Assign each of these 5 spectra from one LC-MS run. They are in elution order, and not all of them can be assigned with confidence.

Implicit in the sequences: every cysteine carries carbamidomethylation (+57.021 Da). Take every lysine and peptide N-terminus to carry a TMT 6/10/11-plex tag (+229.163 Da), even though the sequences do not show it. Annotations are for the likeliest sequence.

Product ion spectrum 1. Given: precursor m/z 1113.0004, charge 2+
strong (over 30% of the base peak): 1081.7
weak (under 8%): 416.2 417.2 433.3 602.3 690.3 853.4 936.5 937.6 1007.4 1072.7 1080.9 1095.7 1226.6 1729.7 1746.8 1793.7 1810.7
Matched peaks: y_2 (433.3) | y_4 (690.3) | y_5 (853.4) | b_4 (602.3) | b_8 (1007.4)
Likeliest peptide: ADGESCSASM[+15.9949]MYQEGK
Assignment confidence: about even
Alternative assignments: ADGESCSASMM[+15.9949]YQEGK [about even]

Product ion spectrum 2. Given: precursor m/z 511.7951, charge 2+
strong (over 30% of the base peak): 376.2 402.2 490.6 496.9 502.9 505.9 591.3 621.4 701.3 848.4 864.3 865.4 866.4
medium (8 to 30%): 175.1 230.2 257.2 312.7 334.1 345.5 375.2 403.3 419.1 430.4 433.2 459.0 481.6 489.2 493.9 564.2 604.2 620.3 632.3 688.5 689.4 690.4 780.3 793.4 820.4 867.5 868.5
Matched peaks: y_1 (175.1) | y_4 (505.9) | b_2 (430.4) | b_5 (701.3) | b_6 (848.4) | y_6-NH3 (689.4) | a_2 (402.2) | a_3 or y_4-NH3 (489.2) | prec-H2O^2 (502.9)
Likeliest peptide: SLSPSFR
Assignment confidence: less likely

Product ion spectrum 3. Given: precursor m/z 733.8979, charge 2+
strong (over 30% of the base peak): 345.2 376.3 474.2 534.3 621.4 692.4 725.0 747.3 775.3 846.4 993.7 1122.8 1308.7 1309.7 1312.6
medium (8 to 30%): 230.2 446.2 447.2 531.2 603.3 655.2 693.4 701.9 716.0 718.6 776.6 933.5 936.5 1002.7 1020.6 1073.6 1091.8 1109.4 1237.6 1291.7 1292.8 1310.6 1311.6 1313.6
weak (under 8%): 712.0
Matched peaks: no ion series assigned
Likeliest peptide: unassigned

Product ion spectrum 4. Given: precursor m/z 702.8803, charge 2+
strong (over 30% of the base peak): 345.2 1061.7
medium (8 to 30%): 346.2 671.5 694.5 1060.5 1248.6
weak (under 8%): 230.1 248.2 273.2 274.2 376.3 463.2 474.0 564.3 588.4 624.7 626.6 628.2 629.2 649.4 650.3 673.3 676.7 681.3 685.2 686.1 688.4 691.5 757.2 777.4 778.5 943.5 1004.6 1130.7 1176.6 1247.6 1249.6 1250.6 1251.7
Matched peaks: no ion series assigned
Likeliest peptide: unidentified

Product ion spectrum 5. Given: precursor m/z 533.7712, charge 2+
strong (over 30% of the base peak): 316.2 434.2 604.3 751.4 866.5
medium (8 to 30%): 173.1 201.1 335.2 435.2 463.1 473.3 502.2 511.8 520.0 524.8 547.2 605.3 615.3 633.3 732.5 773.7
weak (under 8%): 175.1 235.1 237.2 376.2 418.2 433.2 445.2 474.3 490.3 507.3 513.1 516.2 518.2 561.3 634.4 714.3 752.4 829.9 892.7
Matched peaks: no ion series assigned
Likeliest peptide: not identified

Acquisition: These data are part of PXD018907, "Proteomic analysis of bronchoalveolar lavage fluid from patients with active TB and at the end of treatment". Organism(s): Homo sapiens. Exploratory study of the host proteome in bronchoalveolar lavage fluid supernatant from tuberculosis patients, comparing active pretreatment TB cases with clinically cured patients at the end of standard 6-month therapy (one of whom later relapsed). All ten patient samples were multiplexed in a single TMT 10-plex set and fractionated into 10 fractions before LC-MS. Recorded for this sample: material: bronchoalveolar lavage fluid supernatant; mixed groups: active TB pretreatment and end of treatment in one TMT set; extract: albumin and IgG depleted, C18 StageTip fractionated peptides; fraction: fraction 3. The digesting enzyme was trypsin. Spectra were acquired by CID fragmentation; the instrument was Orbitrap Fusion Lumos. Fragment tolerance: 0.5 m/z.